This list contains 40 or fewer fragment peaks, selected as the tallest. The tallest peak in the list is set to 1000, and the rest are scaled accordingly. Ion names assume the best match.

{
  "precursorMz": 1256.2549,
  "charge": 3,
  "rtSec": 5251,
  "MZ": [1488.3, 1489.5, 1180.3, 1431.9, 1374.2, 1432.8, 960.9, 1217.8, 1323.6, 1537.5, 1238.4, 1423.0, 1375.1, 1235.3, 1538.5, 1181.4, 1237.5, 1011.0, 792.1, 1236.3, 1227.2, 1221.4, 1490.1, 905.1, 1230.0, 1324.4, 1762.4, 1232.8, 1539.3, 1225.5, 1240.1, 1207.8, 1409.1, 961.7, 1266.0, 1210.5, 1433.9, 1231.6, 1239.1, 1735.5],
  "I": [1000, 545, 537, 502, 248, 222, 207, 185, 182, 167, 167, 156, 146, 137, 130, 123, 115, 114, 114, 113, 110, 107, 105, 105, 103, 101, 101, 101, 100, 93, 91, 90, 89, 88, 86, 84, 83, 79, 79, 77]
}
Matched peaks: 960.9 y17++, 1011.0 y18++, 1180.3 y21++, 1237.5 y22++, 1266.0 y23++, 1323.6 y24++, 1374.2 y25++, 1431.9 y26++, 1488.3 y27++, 1537.5 y28++, 1217.8 y33+++, 792.1 b7, 905.1 b8
Best hit: DM(ox)DSDLVLDTDGDPLEVGSEYYIHAAM(ox)LPQVIGR (prob. 0.90)
Calculated mass: 3765.7390 Da; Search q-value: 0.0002; Observed mass: 3765.743 Da; Order not shown by the fragments: M2-L6, P14-E16, G18-R34

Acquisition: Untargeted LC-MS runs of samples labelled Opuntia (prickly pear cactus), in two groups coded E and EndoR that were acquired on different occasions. Proteins were cut into peptides with trypsin. Ion dissociation was performed by CID. Expect fragment mass errors of up to 0.5 m/z.